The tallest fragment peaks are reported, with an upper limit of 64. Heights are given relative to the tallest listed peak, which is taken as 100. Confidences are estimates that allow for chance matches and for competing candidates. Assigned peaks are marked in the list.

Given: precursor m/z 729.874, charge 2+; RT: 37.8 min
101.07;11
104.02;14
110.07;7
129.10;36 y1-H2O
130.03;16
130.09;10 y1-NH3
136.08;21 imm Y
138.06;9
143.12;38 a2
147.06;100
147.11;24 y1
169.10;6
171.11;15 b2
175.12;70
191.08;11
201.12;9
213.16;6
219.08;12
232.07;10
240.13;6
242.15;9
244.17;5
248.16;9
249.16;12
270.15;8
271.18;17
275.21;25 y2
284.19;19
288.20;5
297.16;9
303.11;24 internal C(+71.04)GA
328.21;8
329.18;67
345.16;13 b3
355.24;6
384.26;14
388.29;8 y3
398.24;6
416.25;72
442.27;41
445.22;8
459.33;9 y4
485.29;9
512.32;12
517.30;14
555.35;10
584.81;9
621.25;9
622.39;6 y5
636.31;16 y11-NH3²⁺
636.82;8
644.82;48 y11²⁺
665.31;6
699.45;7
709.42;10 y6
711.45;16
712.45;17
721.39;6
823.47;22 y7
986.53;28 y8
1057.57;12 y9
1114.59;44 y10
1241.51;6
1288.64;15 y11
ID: GLC(+71.04)GAYNSYAIKK (0.90)
Chemical formula: C65H103N17O19S | Theoretical neutral mass: 1457.7337 Da | Intensity explained: 37% | Cleavages seen: 11 of 12 | Precursor neutral mass: 1457.733 Da

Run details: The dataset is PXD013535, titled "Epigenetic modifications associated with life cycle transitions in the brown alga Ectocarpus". The sample was sourced from Ectocarpus siliculosus. Proteins were digested with trypsin. Acquired on Q Exactive HF-X with HCD.